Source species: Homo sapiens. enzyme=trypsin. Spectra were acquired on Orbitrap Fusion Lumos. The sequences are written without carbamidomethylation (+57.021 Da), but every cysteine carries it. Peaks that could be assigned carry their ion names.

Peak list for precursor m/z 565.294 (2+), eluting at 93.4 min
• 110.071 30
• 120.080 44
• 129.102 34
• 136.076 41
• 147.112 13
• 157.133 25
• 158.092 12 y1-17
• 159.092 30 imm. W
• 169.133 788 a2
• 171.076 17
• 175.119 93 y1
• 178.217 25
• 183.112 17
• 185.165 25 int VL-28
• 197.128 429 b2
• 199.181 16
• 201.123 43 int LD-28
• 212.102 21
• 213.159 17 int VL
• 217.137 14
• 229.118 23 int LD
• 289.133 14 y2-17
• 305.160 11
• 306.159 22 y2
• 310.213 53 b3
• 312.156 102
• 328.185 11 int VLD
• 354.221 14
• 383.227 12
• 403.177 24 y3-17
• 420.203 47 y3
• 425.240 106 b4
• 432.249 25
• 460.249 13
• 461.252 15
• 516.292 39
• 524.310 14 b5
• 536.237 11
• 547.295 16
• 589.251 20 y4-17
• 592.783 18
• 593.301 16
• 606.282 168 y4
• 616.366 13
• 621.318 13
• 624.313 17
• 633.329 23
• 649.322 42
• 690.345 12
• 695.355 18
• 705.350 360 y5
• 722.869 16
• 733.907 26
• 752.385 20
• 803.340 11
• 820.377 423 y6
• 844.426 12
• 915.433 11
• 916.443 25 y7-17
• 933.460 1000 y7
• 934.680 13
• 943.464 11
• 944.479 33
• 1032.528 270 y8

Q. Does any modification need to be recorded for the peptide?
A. No modifications to list.

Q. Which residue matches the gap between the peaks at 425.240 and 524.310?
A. The gap equals 99.070 and corresponds to valine (V), which has a residue mass of 99.068.

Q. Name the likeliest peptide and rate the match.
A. PVLDVWNMR, high

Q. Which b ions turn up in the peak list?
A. b2, b3, b4 and b5.

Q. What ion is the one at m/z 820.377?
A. The ion y6 gives the peak at m/z 820.377; it corresponds to the last 6 residues (DVWNMR), charge 1+.